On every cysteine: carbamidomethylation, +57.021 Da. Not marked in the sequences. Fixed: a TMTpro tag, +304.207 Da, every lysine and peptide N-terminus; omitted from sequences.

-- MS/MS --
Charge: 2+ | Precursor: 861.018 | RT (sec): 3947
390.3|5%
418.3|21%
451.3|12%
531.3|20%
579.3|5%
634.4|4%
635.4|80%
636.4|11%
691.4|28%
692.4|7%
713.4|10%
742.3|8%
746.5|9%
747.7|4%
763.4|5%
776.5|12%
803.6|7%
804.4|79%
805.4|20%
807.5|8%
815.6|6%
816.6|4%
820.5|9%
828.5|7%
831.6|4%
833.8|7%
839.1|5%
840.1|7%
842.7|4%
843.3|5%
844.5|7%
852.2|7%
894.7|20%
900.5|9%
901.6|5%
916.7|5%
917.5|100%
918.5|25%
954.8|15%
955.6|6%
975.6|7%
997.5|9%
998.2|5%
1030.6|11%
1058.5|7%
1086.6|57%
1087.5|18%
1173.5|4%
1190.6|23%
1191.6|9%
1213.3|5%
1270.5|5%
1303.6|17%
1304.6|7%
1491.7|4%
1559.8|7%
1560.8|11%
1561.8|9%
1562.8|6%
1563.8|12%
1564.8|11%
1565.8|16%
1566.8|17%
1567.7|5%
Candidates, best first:
  LICLPGQPSK: 99%
Mods: only the fixed ones | Molecular formula: C65[13C]14H135N15[15N]4O20S | Matched intensity: 67% | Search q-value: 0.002 | Organism: Homo sapiens
Assigned peaks: 917.5: y6; 635.4: y3; 804.4: b4; 1086.6: b7; 691.4: b3; 918.5: y6 isotope; 1190.6: y8; 418.3: b1; 531.3: b2; 805.4: b4 isotope; 1087.5: b7 isotope; 1303.6: y9; 776.5: a4; 451.3: y1; 636.4: y3 isotope; 1030.6: y7; 1191.6: y8 isotope; 820.5: y5; 900.5: y6-NH3; 1304.6: y9 isotope; 1058.5: a7; 692.4: b3 isotope; 1270.5: b9; 763.4: y4; 390.3: a1

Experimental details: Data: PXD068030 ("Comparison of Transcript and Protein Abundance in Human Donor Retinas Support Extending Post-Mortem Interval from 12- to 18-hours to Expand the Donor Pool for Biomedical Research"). Sample species: Homo sapiens. Sample conditions: material: retina (macular punch inferior to fovea); mixed in multiplex: post-mortem interval 12 h and 18 h, 7 donors; fraction: high pH fraction 35% acetonitrile. Proteins were digested with trypsin. The instrument was Orbitrap Eclipse, and the fragmentation method was CID. Fragment m/z values are accurate only to about 0.5.